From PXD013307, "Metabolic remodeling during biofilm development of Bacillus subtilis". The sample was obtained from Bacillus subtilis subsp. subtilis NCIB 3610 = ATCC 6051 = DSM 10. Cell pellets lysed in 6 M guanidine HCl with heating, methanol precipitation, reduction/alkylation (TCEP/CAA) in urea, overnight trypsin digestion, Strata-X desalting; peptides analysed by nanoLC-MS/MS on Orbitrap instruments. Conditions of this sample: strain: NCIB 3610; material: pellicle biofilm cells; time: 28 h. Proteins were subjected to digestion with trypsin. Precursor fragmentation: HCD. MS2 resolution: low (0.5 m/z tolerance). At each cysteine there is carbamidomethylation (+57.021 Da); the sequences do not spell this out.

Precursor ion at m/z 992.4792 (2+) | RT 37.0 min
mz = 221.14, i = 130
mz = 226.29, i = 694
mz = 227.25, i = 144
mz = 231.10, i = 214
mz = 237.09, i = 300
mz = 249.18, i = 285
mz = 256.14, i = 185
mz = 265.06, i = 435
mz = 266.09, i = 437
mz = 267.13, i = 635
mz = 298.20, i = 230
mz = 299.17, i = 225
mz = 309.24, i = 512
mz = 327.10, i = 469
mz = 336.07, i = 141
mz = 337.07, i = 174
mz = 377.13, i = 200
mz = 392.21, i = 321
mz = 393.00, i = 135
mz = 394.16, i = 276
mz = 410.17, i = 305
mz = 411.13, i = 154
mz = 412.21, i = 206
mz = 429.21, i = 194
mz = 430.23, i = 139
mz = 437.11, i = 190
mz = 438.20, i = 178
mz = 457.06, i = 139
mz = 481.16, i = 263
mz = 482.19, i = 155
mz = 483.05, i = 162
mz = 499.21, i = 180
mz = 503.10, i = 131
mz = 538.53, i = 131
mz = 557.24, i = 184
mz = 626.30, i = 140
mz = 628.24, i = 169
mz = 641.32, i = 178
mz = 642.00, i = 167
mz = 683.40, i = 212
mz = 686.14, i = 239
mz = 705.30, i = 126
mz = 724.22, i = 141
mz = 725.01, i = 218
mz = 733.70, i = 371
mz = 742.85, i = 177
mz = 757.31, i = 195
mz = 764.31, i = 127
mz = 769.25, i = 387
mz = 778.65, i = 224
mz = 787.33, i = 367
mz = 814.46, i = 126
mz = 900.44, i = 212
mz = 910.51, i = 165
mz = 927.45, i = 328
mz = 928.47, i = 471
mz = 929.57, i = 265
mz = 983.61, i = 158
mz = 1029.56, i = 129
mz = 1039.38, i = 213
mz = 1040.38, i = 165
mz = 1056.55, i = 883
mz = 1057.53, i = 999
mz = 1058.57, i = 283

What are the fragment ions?
267.13 = y2 +TF, 430.23 = y3 +Y, 928.47 = y8, 1057.53 = y9 +E, 266.09 = b2 +KH, 394.16 = b3 +Q, 557.24 = b4 +Y, 757.31 = b6 +EA, 814.46 = b7 +G, 927.45 = b8 +L, 1056.55 = b9 +E, 412.21 = y3-H2O, 377.13 = b3-NH3, 249.18 = b2-NH3 or y2-H2O, 1039.38 = b9-NH3 or y9-H2O, 983.61 = precursor-H2O 2+, 929.57 = y8 iso1, 1058.57 = y9 iso1

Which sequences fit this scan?
* KHQYEAGLEPQTTAYTF, confident

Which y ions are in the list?
y2, y3, y8 and y9.

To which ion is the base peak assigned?
m/z 1057.53: y9, the last 9 residues (EPQTTAYTF), charge 1+.